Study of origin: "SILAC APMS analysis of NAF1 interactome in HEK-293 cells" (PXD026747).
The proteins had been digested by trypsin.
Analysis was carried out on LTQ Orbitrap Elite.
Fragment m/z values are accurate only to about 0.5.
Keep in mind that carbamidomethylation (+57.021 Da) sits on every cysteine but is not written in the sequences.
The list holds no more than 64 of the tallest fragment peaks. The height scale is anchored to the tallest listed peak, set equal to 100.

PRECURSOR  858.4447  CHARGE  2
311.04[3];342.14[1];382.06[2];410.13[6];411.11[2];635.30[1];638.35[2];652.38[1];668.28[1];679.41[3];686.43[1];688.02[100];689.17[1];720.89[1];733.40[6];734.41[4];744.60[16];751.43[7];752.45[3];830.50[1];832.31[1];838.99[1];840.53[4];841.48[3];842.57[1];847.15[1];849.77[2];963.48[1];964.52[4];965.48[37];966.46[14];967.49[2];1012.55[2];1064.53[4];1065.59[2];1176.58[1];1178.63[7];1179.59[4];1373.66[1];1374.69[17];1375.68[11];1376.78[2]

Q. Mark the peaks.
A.
y5 668.28
y8 +PEA 965.48
y9 +V 1064.53
y10 +N 1178.63
y12 +PV 1374.69
y12++ 688.02
y13++ +I 744.60
b6 652.38
b7 +V 751.43
b6-NH3 635.30
b7-H2O 733.40
b8-H2O 830.50
b7 isotope 752.45
y8 isotope 966.46
y9 isotope 1065.59
y10 isotope 1179.59
y12 isotope 1375.68

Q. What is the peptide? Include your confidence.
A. EVIPVNVPEAQEEMK[Label:2H(4)], 99%

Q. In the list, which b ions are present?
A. b6 and b7.